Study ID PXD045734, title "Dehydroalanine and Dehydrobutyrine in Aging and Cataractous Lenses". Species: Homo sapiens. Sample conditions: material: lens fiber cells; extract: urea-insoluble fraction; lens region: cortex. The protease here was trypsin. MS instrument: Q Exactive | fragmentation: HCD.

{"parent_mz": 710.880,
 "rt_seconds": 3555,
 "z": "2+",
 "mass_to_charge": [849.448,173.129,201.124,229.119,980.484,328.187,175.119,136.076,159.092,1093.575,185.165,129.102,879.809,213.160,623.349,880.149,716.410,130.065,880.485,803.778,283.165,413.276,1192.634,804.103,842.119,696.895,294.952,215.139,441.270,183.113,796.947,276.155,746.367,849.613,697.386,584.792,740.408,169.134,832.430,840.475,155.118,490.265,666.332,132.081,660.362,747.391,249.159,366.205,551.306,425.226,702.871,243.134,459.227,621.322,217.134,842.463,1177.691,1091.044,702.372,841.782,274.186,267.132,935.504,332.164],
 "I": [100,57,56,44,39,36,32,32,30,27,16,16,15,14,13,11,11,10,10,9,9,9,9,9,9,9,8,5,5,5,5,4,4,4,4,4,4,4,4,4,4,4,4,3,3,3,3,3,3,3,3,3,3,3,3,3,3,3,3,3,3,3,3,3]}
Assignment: DIVLMPELSTFR
Assignment confidence: near certain
Competing matches: none in contention
Theoretical neutral mass: 1419.7432 Da | Explained intensity: 55% | Bond coverage: 6 of 11 | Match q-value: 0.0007 | Protein: Lengsin (LGSN, Q5TDP6) | Location: 146-157 | Neutral mass: 1419.745 Da | Residues whose order the peaks leave open: D1-I2, P6-E7, L8-F11
Peak identities:
175.119	y1
623.349	y5
849.448	y7
425.226	y7^2
980.484	y8
1093.575	y9
1192.634	y10
229.119	b2
328.187	b3
441.270	b4
832.430	y7-NH3
201.124	a2
413.276	a4
702.372	precursor-NH3^2
185.165	IV-CO internal
213.160	IV internal
215.139	EL-CO internal
243.134	EL internal
702.871	precursor-NH3^2 isotope